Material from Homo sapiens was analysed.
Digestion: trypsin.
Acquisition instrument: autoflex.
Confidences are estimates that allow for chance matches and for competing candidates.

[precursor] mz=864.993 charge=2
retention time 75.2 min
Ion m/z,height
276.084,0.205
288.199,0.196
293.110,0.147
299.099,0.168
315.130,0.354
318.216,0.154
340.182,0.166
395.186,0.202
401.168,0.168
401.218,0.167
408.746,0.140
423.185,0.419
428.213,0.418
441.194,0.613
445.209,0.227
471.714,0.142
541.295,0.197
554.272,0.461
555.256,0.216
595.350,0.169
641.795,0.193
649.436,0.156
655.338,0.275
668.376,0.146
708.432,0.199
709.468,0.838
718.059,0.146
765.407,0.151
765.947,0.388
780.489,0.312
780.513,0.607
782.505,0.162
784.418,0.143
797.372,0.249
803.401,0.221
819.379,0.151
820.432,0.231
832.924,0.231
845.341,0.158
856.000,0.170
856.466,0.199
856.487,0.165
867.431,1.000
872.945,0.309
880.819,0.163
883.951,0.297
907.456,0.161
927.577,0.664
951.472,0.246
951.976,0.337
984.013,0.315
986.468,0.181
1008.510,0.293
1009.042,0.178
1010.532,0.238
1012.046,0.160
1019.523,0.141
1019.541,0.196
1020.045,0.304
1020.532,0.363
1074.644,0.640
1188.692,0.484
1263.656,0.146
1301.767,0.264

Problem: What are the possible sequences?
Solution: AQDIINFFAPLKPVR [confident]

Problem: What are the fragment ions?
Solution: 709.468 (y6), 780.513 (y7 +A), 927.577 (y8 +F), 1074.644 (y9 +F), 1188.692 (y10 +N), 1301.767 (y11 +I), 315.130 (b3 +AQD), 428.213 (b4 +I), 541.295 (b5 +I), 655.338 (b6 +N), 1020.532 (b9 +FFA), 856.000 (precursor-H2O++), 856.487 (precursor-NH3++)

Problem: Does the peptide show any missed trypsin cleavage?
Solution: No site was missed.